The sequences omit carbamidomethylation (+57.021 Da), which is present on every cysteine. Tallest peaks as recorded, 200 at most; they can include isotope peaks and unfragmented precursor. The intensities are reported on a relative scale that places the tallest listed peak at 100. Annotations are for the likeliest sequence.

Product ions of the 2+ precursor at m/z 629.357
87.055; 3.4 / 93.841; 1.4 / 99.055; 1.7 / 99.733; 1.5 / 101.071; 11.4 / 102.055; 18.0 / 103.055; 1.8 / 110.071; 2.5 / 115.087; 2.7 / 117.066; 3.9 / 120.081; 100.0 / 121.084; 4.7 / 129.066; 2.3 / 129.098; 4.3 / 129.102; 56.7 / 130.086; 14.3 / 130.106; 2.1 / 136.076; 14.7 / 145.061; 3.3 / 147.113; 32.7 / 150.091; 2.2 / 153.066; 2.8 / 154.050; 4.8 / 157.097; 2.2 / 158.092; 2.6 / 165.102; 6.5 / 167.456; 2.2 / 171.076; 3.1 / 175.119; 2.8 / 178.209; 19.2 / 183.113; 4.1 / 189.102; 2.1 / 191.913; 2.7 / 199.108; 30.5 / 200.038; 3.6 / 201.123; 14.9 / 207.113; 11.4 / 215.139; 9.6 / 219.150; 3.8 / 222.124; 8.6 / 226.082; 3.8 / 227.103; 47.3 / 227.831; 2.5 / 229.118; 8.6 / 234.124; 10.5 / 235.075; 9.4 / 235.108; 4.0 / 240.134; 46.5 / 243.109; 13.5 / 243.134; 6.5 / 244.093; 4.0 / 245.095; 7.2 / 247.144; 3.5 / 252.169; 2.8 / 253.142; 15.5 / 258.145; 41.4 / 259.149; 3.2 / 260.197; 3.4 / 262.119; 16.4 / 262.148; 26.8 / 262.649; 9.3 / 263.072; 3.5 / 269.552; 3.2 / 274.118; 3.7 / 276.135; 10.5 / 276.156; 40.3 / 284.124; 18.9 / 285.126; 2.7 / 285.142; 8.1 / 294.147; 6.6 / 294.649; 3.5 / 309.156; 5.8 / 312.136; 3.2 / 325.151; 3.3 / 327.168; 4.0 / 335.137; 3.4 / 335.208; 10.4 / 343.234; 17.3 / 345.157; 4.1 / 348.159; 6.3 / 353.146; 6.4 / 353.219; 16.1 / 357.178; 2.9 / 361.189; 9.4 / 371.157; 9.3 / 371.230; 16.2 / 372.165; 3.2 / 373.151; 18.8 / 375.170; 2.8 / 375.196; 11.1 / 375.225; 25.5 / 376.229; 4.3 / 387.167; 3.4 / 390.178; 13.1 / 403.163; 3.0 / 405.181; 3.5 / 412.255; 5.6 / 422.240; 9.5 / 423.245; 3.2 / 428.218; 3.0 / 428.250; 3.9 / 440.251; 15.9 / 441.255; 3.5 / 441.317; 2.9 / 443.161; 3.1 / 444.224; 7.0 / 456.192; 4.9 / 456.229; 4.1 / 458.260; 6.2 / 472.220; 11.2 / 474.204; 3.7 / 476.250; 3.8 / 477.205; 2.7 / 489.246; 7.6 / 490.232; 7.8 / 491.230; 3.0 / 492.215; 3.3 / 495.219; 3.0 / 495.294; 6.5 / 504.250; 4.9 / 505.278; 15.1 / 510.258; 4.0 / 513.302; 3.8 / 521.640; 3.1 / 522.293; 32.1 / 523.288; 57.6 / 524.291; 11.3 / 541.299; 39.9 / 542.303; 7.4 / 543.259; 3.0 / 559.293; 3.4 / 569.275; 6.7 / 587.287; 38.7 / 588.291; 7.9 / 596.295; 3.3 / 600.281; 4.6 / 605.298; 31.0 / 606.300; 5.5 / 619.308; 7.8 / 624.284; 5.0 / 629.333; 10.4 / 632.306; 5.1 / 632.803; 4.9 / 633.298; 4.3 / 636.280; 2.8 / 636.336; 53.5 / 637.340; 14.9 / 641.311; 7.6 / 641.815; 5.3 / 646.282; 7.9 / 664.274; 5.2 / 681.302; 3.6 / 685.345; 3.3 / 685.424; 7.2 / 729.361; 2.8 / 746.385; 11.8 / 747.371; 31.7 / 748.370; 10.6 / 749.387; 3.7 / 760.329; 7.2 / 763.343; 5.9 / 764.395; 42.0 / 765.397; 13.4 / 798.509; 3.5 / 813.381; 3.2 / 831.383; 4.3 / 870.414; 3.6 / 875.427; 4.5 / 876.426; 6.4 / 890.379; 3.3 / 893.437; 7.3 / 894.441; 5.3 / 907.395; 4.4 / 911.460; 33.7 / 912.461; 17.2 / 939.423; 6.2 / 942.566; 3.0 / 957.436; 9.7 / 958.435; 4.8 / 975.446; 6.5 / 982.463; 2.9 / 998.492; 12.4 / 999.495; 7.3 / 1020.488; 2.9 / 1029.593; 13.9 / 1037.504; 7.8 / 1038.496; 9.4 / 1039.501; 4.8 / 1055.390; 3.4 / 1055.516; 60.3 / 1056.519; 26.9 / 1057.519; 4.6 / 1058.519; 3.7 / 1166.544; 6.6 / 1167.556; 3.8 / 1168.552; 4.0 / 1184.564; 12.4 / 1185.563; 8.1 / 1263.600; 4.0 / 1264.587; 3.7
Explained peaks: nothing assigned
Best hit: no confident match
Precursor neutral mass: 1256.699 Da

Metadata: Sample organism: Borreliella burgdorferi. Recorded for this sample: run type: fraction series; strain: B31-5A4; extract: total proteome, high pH reversed-phase fractionation; fraction: fraction 1.